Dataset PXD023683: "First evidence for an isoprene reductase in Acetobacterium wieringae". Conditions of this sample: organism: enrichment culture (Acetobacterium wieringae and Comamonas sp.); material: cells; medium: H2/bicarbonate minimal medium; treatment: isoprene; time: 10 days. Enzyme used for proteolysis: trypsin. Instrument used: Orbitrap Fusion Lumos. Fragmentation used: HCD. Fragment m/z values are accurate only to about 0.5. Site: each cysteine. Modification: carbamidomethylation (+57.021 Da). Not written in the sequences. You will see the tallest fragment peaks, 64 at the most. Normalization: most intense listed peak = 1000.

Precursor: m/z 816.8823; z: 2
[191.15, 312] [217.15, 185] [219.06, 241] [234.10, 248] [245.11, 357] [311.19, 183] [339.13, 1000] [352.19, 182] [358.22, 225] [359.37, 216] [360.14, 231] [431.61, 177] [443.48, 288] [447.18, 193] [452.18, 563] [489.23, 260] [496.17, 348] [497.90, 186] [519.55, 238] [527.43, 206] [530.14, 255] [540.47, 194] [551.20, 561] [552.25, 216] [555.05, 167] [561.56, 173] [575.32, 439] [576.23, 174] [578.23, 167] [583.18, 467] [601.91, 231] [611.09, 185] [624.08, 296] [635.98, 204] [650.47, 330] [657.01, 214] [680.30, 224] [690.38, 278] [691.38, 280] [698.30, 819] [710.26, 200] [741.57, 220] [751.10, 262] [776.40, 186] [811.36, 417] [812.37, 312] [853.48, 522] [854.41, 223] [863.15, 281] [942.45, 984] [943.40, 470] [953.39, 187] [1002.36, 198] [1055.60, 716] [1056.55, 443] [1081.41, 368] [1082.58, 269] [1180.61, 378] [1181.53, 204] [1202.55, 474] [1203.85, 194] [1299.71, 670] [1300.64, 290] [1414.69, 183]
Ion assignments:
ion	m/z
a2	191.15
y2-NH3	217.15
b2	219.06
y2	234.10
y4	496.17
b5	578.23
y5	583.18
y10++	601.91
y11++	650.47
y6-H2O	680.30
b6	691.38
y6	698.30
y7	811.36
y8	942.45
y8 iso1	943.40
y9	1055.60
y9 iso1	1056.55
y10	1202.55
y11	1299.71
y11 iso1	1300.64
y12	1414.69
Possible identities:
- AFDPFLMLDSFDSK [very high]
Modified residues: none
Formula: C76H109N15O23S
Precursor error: -2.5 ppm
Intensity explained: 42%
Observed mass: 1631.750 Da